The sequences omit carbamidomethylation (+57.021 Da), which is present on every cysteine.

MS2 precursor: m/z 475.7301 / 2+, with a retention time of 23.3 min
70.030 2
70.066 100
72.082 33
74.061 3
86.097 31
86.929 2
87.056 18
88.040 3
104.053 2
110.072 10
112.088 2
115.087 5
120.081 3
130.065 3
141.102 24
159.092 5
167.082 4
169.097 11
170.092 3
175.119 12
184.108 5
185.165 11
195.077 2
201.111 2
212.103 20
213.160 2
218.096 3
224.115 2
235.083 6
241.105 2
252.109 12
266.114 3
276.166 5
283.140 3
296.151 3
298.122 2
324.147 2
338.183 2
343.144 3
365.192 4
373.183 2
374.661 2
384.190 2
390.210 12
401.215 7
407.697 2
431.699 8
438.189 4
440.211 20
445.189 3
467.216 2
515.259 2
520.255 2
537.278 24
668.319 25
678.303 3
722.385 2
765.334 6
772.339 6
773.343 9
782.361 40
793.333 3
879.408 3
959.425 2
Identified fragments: {"imm P": 70.066, "imm T": 74.061, "imm N": 87.056, "imm M": 104.053, "imm R-NH3": 112.088, "imm F": 120.081, "a2": 141.102, "b2": 169.097, "y1": 175.119, "internal-PN-CO": 184.108, "internal-PN": 212.103, "b3-NH3": 266.114, "y2": 276.166, "b3": 283.140, "internal-PNM": 343.144, "y3-NH3": 373.183, "y3": 390.210, "y7-NH3++": 431.699, "y7++": 440.211, "parent-NH3++": 467.216, "y4-NH3": 520.255, "y4": 537.278, "y5": 668.319, "y6-NH3": 765.334, "y6": 782.361, "y7": 879.408}
Potential peptides:
1. APNMFNTR (near certain)
Mods: none
Formula: C40H63N13O12S
Monoisotopic mass: 949.4440 Da
Precursor mass error: +1.7 ppm
Share of listed intensity explained: 64%
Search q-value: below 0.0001
Precursor neutral mass: 949.446 Da
Order not shown by the fragments: none

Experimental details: Protease for the digest: trypsin. Fragmentation was carried out by HCD.